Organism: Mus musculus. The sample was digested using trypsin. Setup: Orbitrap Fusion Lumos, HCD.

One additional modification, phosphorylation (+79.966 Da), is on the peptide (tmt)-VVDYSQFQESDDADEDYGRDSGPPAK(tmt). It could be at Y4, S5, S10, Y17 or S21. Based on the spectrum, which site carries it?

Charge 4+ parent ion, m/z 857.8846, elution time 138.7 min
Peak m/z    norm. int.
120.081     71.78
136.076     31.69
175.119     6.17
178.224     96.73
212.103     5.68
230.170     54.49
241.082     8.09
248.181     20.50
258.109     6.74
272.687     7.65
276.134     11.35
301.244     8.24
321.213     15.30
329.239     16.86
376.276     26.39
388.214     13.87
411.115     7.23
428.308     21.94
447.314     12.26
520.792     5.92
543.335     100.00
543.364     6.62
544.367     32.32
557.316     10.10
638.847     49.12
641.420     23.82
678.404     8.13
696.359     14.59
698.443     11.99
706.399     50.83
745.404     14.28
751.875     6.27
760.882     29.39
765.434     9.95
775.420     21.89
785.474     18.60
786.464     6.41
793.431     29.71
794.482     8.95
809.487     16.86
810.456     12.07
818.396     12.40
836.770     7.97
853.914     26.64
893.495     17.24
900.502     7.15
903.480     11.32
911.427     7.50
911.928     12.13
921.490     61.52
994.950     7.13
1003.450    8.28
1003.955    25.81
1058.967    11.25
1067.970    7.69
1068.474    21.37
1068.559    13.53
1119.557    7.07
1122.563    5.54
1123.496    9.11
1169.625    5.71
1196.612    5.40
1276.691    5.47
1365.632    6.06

S10 fits b5 at 793.431, b6 at 921.490 and b7 at 1068.559; the alternative, S5, fails to. Agreement with b4 at 706.399, b5 at 793.431 and b6 at 921.490 is found for S10 but not for Y4. S10 fits y10++ at 638.847, y12++ at 760.882 and y14++ at 853.914; the alternative, Y17, fails to. Site = S10; peptide = (tmt)-VVDYSQFQES(ph)DDADEDYGRDSGPPAK(tmt).

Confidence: 99%
Ions assigned: 543.335 = b3, 120.081 = immonium F, 921.490 = b6, 230.170 = whole tag, 706.399 = b4, 638.847 = y10++, 544.367 = y3, 136.076 = immonium Y, 793.431 = b5, 760.882 = y12++, 853.914 = y14++, 376.276 = y1, 641.420 = y4, 428.308 = b2, 775.420 = b5-H2O, 785.474 = y6, 893.495 = a6, 329.239 = b1, 321.213 = y4++, 696.359 = y11++, 1068.559 = b7, 818.396 = y13++, 447.314 = y2, 911.928 = y15++ isotope, 698.443 = y5, 276.134 = int. QF, 903.480 = b6-H2O, 557.316 = y9++, 765.434 = a5, 1003.450 = y17-H3PO4++, 301.244 = a1, 678.404 = a4, 1067.970 = y18-H3PO4++, 272.687 = y3++, 911.427 = y15++, 900.502 = y7, 258.109 = int. QE, 751.875 = y12-H2O++, 1276.691 = y10, 1196.612 = b8